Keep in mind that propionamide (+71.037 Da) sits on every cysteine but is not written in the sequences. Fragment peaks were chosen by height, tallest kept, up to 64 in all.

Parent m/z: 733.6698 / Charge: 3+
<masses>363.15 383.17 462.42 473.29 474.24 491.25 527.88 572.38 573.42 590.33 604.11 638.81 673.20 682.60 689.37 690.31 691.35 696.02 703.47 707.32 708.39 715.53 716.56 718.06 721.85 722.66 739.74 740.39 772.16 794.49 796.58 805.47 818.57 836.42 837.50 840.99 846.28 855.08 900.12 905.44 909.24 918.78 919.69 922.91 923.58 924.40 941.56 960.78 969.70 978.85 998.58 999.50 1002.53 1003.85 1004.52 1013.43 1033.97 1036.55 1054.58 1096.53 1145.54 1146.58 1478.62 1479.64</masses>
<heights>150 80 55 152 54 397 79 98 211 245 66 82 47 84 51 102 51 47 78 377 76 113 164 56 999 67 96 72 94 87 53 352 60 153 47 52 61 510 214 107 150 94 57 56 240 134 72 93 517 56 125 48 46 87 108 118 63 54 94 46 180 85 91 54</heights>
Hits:
1. GPNNPGGISFGFMSDMVQTSR | 99%
Mods: none | Formula: C93H143N27O31S2 | Monoisotopic mass: 2197.9885 Da | Precursor error: -0.4 ppm | Intensity explained: 70% | Bonds covered: 13 of 20 | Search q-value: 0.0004 | Measured neutral mass: 2197.988 Da
Fragment matches:
y(3): 363.15
b(4): 383.17
y(4)-H2O: 473.29
y(4): 491.25
y(9)^2+: 527.88
y(5)-H2O: 572.38
b(12)^2+: 573.42
y(5): 590.33
b(13)^2+: 638.81
b(14)^2+: 682.60
b(8)-H2O: 689.37
b(8)-NH3: 690.31
b(8)-NH3 isotope: 691.35
b(8): 707.32
b(8) isotope: 708.39
b(15)^2+: 739.74
b(9) or y(14)-H2O^2+: 794.49
b(16)-H2O^2+: 796.58
b(16)^2+: 805.47
y(7): 836.42
y(7) isotope: 837.50
b(17)^2+: 855.08
y(17)-H2O^2+: 900.12
y(8)-H2O: 905.44
y(17)^2+: 909.24
b(18)^2+: 918.78
y(8): 923.58
y(8) isotope: 924.40
b(10): 941.56
b(19)^2+: 969.70
b(11): 998.58
b(11) isotope: 999.50
b(20)-H2O^2+: 1003.85
b(20)^2+: 1013.43
y(9)-H2O: 1036.55
y(9): 1054.58
b(12): 1145.54
b(12) isotope: 1146.58
b(15): 1478.62
b(15) isotope: 1479.64

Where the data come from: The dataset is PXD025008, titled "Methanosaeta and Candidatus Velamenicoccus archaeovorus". Conditions of this sample: run type: fraction series; organism: Methanosaeta and Candidatus Velamenicoccus archaeovorus (enrichment culture); material: cells; medium: methanogenic medium with limonene as carbon source; fraction: gel slice 10. Digestion protease: trypsin. The mass spectrometer used was LTQ Orbitrap Velos, with CID as the fragmentation method. Low-resolution MS/MS; allow 0.5 m/z on fragment masses.